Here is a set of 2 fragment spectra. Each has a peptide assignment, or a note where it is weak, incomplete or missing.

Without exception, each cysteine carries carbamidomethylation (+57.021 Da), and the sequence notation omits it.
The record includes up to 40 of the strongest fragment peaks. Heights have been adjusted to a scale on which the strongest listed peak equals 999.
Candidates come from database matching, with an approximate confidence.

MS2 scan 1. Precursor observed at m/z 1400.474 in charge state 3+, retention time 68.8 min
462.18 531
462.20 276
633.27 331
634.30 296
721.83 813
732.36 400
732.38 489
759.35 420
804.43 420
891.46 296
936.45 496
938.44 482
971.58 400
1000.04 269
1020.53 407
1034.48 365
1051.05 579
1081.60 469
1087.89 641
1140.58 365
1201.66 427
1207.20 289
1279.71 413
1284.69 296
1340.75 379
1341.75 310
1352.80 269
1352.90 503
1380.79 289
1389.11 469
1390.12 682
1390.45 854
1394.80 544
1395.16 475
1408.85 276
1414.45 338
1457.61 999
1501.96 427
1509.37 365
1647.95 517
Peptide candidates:
1) RLGSLLPVLSPTSLPSPLPATLETPVPAFLKNQEFLQAR at M+1, 40%
2) RLGSLLPVLSPTSLPSPLPATLETPVPAFLKN[Deamidated]QEFLQAR, 20%
The extra dalton could be deamidation or an isotope peak.
Annotation, taking the likeliest candidate:
- 891.46: y7
- 1051.05: y18++

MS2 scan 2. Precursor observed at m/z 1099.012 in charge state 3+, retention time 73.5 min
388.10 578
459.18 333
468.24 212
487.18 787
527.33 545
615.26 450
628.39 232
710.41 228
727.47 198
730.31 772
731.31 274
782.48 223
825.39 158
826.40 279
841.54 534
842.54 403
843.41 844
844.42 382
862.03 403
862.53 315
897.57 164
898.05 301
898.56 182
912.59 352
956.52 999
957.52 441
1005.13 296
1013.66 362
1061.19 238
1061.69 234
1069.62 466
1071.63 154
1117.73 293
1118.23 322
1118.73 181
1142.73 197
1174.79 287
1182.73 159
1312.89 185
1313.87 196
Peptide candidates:
1) CSGGCGGGCGGGCGGGCGGGCGGCGGGCGSYTTCR, 60%
Annotation:
- 843.41: b20++
- 862.03: y17++
- 1061.19: y9
- 1117.73: b26++
- 1118.23: y10

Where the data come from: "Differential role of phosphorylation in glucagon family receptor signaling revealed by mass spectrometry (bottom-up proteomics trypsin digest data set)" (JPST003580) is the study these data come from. The sample originates from Homo sapiens. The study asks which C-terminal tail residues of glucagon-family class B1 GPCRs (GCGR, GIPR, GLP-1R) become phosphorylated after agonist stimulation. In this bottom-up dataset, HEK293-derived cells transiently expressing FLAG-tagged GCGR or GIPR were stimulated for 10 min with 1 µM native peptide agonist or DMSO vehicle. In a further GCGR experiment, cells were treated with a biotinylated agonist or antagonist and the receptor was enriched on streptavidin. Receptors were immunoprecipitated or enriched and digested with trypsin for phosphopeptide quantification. The sample was digested using trypsin. Expect fragment mass errors of up to 0.5 m/z.